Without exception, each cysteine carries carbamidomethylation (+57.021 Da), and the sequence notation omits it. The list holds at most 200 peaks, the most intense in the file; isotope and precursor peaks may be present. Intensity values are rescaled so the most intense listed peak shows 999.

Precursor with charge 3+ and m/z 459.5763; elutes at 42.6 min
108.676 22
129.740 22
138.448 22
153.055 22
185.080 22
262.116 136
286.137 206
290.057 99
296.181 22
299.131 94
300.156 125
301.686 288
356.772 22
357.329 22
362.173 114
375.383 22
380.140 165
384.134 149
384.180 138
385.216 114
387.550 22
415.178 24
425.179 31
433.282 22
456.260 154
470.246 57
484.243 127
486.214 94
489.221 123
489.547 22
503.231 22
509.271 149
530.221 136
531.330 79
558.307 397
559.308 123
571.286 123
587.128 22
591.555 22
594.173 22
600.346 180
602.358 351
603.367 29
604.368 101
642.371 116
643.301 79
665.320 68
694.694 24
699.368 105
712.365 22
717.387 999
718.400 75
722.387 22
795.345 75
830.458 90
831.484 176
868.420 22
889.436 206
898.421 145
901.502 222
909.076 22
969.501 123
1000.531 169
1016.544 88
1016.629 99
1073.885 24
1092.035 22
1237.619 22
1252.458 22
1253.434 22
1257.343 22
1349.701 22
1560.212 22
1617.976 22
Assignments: {"262.12": "b2", "286.14": "int(VDA)", "300.16": "int(DAL)", "301.69": "y5 2+", "385.22": "int(LDR)", "530.22": "b5-NH3", "531.33": "y4", "558.31": "y10 2+", "602.36": "y5", "603.37": "y5 isotope", "643.30": "b6-NH3", "699.37": "y6-H2O", "717.39": "y6", "830.46": "y7", "901.50": "y8", "1016.54": "y9"}
Matches:
1. NFVDALDALDRK (99%)
Calculated mass: 1375.7096 Da
Precursor mass error: -1.8 ppm
Cleavages seen: 7 of 11
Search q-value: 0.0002
Source protein: Portal protein (11, Q9B0B0)
Neutral mass: 1375.707 Da

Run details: The sample originates from Mycobacterium phage Bxb1. Highly purified mycobacteriophage Bxb1 particles were digested to identify the proteins associated with the phage particle. A single run of purified phage particles was analysed. The sample: material: purified phage particles; extract: SDS lysate, S-trap tryptic digest. The proteins had been digested by trypsin. Run on timsTOF Pro 2.